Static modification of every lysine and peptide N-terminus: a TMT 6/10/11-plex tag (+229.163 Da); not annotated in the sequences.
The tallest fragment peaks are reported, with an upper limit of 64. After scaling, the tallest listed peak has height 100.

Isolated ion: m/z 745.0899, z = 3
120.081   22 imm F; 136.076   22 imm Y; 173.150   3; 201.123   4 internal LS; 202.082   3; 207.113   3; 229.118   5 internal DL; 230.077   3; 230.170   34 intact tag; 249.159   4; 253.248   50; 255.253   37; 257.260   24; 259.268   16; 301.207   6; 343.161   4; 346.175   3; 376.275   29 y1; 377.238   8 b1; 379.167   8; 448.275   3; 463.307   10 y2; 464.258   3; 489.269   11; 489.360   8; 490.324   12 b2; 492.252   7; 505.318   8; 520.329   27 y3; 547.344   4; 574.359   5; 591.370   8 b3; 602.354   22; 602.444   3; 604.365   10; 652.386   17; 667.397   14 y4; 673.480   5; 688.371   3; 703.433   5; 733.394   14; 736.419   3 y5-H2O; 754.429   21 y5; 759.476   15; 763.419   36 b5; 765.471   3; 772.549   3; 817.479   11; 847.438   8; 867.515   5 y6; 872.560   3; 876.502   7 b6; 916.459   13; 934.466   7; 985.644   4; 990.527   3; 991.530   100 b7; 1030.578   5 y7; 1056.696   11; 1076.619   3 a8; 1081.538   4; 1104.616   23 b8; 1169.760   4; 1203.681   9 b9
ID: FITGDLDLVYLSFGSK (almost certain)
Theoretical neutral mass: 2232.2448 Da
Precursor mass error: +1.4 ppm
Matched intensity: 52%
Bonds covered: 14 of 15
Observed mass: 2232.248 Da
Order not fixed by the main ion series: G4-D5

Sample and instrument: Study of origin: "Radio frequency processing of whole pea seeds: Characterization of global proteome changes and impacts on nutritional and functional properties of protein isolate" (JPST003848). Origin (species): Lathyrus oleraceus subsp. oleraceus. Recorded for this sample: material: seed protein isolate. Peptides were produced with trypsin as the protease. Mass spectrometer: Q Exactive.